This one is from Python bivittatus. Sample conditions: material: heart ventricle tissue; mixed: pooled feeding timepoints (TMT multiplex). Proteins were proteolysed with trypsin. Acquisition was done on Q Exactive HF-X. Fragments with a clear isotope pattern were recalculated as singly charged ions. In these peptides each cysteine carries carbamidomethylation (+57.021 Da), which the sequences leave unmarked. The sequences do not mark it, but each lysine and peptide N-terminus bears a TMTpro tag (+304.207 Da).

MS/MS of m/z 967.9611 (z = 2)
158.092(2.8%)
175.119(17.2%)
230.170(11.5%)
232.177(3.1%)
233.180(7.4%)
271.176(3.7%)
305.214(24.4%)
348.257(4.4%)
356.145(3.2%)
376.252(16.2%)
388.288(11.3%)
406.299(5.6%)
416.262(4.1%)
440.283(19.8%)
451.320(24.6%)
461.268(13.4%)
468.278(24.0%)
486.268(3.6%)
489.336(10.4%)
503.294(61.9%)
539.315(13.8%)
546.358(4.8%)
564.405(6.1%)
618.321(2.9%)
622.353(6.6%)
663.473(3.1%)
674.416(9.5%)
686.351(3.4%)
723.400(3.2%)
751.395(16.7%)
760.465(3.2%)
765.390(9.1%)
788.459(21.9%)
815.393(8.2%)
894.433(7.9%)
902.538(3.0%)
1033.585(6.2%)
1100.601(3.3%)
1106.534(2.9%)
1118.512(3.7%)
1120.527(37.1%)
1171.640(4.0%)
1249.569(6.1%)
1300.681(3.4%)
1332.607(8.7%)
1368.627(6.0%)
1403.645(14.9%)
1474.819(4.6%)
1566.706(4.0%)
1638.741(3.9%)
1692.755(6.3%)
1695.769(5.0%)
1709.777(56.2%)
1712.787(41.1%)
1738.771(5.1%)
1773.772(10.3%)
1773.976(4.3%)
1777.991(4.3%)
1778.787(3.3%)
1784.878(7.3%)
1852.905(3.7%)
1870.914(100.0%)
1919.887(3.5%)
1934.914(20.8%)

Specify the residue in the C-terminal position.
Arginine, written R.

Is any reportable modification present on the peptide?
Yes, namely oxidation on M3.

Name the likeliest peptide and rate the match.
YAM[Oxidation]EPEEFDSGALR
Probability correct: 99%

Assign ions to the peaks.
y(1)-NH3+ at 158.09, y(1)+ at 175.12, y(2)-NH3+ at 271.18, intact tag at 305.21, int. EPE at 356.15, y(4)+ at 416.26, a(1)+ at 440.28, b(1)+ at 468.28, y(5)-NH3+ at 486.27, y(5)+ at 503.29, b(2)+ at 539.32, y(6)+ at 618.32, b(3)-CH4SO+ at 622.35, b(3)+ at 686.35, b(4)-CH4SO+ at 751.40, y(7)+ at 765.39, b(4)+ at 815.39, y(8)+ at 894.43, b(7)-CH4SO+ at 1106.53, y(10)+ at 1120.53, y(11)+ at 1249.57, y(12)-CH4SO+ at 1332.61, b(9)-CH4SO+ at 1368.63, y(13)-CH4SO+ at 1403.65, prec+ at 1934.91